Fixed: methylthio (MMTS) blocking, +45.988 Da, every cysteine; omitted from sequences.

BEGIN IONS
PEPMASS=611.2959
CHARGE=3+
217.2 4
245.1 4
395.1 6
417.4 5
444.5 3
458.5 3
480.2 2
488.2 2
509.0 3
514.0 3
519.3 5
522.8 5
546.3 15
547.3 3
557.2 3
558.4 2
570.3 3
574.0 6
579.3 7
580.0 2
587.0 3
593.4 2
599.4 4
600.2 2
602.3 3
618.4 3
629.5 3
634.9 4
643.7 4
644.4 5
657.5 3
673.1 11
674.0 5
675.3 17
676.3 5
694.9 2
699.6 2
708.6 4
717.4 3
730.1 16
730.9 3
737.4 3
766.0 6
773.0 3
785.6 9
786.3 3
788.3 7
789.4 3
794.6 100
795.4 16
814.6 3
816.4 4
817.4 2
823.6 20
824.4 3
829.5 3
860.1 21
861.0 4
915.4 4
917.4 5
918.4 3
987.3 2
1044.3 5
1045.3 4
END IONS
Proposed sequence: ADDGESKIVELEEELR
How sure: probable
Could also be: none in contention
PTMs: none
Error: -10.3 ppm
Share of listed intensity explained: 31%
Backbone bonds with an ion: 11 of 15
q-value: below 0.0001
Residues the ladder does not order: A1-D2, S6-I8
Fragment assignments:
823.6: y14^2+
675.3: y5
546.3: y4
673.1: y11^2+
579.3: b11^2+
788.3: y6
766.0: y13^2+
917.4: y7
522.8: b10^2+
676.3: y5 M+1
816.4: b8
915.4: b9
737.4: y12^2+
547.3: y4 M+1
773.0: b14^2+
829.5: b15^2+
789.4: y6 M+1
557.2: b6-H2O
918.4: y7 M+1
488.2: b5
817.4: b8 M+1

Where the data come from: Organism: Bemisia tabaci. The sample: material: whole adult insects; medium: cotton seedlings. The enzyme used for digestion was trypsin. Data were collected on LTQ Orbitrap Velos. Low-resolution MS/MS; allow 0.5 m/z on fragment masses.